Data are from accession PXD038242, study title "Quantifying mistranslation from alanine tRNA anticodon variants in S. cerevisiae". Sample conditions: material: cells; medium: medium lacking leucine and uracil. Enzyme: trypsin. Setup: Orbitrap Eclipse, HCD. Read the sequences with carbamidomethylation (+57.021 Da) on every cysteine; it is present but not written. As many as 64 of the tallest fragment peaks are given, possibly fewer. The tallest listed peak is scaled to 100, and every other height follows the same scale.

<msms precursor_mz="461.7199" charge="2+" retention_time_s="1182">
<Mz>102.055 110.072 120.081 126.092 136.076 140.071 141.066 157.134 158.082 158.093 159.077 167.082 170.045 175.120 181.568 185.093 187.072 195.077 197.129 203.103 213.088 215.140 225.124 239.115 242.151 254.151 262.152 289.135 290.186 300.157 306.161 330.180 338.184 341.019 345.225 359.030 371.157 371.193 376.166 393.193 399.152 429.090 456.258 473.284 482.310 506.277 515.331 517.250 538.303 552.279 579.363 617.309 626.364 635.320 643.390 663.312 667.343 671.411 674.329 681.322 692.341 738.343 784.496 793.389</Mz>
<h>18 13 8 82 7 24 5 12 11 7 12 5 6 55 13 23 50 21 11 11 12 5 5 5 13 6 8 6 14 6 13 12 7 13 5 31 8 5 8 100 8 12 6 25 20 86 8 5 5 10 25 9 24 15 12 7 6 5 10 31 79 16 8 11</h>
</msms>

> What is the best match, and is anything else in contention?
ETGEISMR (confidence 99%)

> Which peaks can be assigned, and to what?
102.055 -> a1, 141.066 -> internal TG-H2O, 158.093 -> y1-NH3, 159.077 -> internal TG, 175.120 -> y1, 187.072 -> internal GE, 203.103 -> a2, 213.088 -> b2-H2O, 289.135 -> y2-NH3, 300.157 -> internal GEI, 306.161 -> y2, 376.166 -> y3-NH3, 393.193 -> y3, 399.152 -> b4-H2O, 506.277 -> y4, 617.309 -> y5-H2O, 635.320 -> y5, 674.329 -> y6-H2O, 692.341 -> y6, 793.389 -> y7

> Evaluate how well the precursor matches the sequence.
Computed m/z 461.7186, giving +2.9 ppm error.

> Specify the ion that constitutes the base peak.
That peak, m/z 393.193, is y3: the last 3 residues (SMR), charge 1+.